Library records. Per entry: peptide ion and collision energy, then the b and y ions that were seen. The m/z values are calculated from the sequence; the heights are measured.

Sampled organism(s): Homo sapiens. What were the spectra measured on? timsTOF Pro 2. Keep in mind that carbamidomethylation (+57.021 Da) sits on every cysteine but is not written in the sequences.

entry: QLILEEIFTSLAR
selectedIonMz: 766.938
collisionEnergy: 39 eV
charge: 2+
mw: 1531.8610
masses: [242.150, 355.234, 446.272, 468.318, 547.320, 597.361, 694.388, 726.403, 807.472, 839.487, 936.515, 1065.557, 1178.642, 1291.726, 1404.810]
heights: [49.2, 59.7, 33.5, 34.0, 53.4, 69.1, 40.3, 79.1, 100.0, 47.6, 50.8, 58.1, 70.7, 41.9, 10.5]
annotation: ["b2", "b3", "y4", "b4", "y5", "b5", "y6", "b6", "y7", "b7", "y8", "y9", "y10", "y11", "y12"]

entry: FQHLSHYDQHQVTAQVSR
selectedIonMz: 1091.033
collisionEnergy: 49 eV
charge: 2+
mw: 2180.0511
masses: [413.193, 560.315, 760.431, 1025.549, 1028.458, 1156.517]
heights: [38.7, 64.9, 48.9, 39.4, 100.0, 35.0]
annotation: ["b3", "y5", "y7", "y9", "b8", "b9"]

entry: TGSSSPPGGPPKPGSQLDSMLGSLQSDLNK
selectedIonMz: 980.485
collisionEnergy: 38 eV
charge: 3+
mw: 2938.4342
masses: [333.140, 420.173, 517.225, 646.318, 704.357, 867.918, 904.473, 933.439, 945.467, 961.495, 989.981, 1074.579, 1106.568, 1118.549, 1204.596, 1212.115, 1226.095, 1260.642, 1304.158]
heights: [44.3, 69.5, 46.0, 42.5, 41.4, 58.6, 38.5, 63.8, 46.0, 42.5, 84.5, 40.8, 100.0, 58.1, 40.8, 5.2, 17.8, 70.7, 28.1]
annotation: ["b4", "b5", "b6", "b15++", "y6", "b19++", "y8", "b20++", "y18++", "y9", "b21++", "y10", "y21++", "b24++", "b14", "y24++", "b26++", "y25++", "y26++"]

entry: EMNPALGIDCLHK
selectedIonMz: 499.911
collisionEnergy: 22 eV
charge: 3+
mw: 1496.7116
masses: [261.090, 375.133, 421.713, 472.186, 478.255, 513.774, 543.223, 557.286, 562.300, 619.322, 672.313, 684.842, 713.329, 785.397, 826.413, 842.419, 955.503, 1026.540]
heights: [33.8, 28.4, 32.9, 4.2, 23.2, 37.9, 15.9, 14.1, 100.0, 66.6, 26.4, 25.3, 18.4, 12.6, 15.3, 20.5, 20.2, 8.2]
annotation: ["b2", "b3", "y7++", "b4", "y8++", "y9++", "b5", "y4", "y10++", "y11++", "y5", "y12++", "b7", "y6", "b8", "y7", "y8", "y9"]

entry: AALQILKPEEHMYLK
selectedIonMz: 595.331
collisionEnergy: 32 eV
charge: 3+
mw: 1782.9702
masses: [346.183, 384.224, 423.260, 497.308, 523.752, 554.301, 587.800, 615.846, 644.342, 681.366, 691.360, 700.884, 762.898, 764.913, 819.440, 820.402, 821.455, 856.974, 964.583, 1046.498, 1287.677]
heights: [50.8, 43.4, 33.5, 41.3, 53.7, 49.2, 35.1, 54.2, 39.3, 53.7, 49.6, 100.0, 57.0, 52.5, 12.8, 13.2, 55.0, 31.8, 29.8, 63.2, 4.1]
annotation: ["y5++", "b4", "y3", "b5", "y8++", "y4", "y9++", "b11++", "y10++", "b12++", "y5", "y11++", "b13++", "y12++", "b14++", "y6", "y13++", "y14++", "b9", "y8", "y10"]